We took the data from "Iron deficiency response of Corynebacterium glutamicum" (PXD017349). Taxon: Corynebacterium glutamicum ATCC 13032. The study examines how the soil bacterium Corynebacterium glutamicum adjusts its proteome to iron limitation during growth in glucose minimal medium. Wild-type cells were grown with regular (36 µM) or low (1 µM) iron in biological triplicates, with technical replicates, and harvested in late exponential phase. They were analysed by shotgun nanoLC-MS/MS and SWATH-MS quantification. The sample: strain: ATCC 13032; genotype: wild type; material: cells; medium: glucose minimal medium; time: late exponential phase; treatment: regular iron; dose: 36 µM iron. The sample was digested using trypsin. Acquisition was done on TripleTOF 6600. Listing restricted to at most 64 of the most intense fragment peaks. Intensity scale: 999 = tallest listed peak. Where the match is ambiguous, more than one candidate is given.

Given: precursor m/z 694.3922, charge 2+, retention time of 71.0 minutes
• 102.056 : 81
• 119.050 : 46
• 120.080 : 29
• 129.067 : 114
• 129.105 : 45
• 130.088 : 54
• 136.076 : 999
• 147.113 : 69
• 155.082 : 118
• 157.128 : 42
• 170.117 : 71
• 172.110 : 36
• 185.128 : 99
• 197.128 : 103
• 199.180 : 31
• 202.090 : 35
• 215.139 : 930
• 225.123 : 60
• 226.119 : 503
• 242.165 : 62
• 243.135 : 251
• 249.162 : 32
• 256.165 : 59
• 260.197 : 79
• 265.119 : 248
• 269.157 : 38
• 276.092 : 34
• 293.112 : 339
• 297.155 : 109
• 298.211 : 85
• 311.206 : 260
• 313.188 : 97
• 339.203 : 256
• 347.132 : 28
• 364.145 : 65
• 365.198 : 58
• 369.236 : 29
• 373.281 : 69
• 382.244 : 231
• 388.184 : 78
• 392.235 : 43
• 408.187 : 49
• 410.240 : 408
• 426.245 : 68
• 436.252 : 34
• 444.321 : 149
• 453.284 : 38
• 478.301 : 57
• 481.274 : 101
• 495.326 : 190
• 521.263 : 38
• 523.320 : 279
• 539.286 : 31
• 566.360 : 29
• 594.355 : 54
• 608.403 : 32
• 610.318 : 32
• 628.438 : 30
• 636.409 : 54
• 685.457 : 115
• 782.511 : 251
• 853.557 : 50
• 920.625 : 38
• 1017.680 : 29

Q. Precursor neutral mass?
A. A neutral mass of 1386.770 Da follows from (m/z − 1.00728) × 2.

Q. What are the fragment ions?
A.
ion	m/z
a1+	102.056
y1-NH3+	130.088
Y immonium	136.076
y1+	147.113
a2+	215.139
b2-H2O+	225.123
internal APG	226.119
b2+	243.135
internal AIA	256.165
y2+	260.197
internal APGA	297.155
internal IAL	298.211
internal GAIA	313.188
internal PGAI	339.203
y3+	373.281
b3-H2O+	388.184
internal PGAIA	410.240
y4+	444.321
internal PGAIAL	523.320
y6+	628.438
y7+	685.457
y8+	782.511
y9+	853.557

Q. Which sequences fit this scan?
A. EIYEAPGAIALIK (confidence 0.99)

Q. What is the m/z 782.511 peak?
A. The ion observed at m/z 782.511 is y8+. It represents the last 8 residues (PGAIALIK), charge 1+.